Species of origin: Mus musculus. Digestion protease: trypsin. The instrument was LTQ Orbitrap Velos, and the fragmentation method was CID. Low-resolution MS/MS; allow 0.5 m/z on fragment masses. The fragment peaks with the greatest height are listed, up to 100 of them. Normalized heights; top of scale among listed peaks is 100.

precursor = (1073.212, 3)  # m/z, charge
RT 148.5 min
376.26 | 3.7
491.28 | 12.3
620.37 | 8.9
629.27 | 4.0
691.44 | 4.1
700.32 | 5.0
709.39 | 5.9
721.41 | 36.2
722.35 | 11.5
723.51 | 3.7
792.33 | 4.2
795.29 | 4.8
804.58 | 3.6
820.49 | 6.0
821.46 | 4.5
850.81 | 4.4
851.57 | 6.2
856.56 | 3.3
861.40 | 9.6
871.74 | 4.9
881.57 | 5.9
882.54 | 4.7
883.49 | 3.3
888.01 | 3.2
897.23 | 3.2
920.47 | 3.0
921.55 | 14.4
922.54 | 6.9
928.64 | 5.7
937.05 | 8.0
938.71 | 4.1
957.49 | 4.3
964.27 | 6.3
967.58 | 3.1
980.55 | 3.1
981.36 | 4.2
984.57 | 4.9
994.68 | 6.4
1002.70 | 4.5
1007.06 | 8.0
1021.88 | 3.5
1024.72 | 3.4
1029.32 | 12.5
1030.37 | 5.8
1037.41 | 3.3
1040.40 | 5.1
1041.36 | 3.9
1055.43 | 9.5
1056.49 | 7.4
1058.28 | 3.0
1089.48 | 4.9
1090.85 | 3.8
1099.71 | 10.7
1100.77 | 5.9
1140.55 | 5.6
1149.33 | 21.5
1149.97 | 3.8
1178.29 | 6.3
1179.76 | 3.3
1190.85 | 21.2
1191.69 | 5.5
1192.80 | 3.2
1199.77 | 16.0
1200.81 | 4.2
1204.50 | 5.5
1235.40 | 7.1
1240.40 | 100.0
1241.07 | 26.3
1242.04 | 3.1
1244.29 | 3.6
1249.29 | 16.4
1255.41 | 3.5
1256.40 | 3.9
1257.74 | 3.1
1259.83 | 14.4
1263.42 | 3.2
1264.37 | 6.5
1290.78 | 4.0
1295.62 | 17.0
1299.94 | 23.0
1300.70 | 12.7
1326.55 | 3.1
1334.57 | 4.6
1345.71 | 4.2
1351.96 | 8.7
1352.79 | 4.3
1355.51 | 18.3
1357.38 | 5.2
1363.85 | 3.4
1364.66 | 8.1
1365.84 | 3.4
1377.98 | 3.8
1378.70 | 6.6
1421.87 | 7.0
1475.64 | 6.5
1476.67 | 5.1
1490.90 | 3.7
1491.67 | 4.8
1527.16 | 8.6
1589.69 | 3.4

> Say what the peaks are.
y1 376.26
y2 491.28
y3 620.37
y4 721.41
y5 820.49
y6 921.55
y19(2+) 1259.83
y20(2+) 1295.62
y21(2+) 1351.96
b6 629.27
b7 700.32
b10 1204.50
b13 1475.64
b19(2+) 1099.71
b20(2+) 1149.33
b21(2+) 1199.77
b22(2+) 1249.29
b23(2+) 1299.94
b25(2+) 1421.87
b21-18(2+) 1190.85
b22-18(2+) 1240.40
y4 13C 722.35
y6 13C 922.54
b13 13C 1476.67

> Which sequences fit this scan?
[+42.0106]-ASVSELAC[+125.0477]IYSALILHDDEVTVTEDK[+229.1629]
Match probability: 99%

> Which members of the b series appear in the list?
b6, b7, b10, b13, b19, b20, b21, b22, b23 and b25.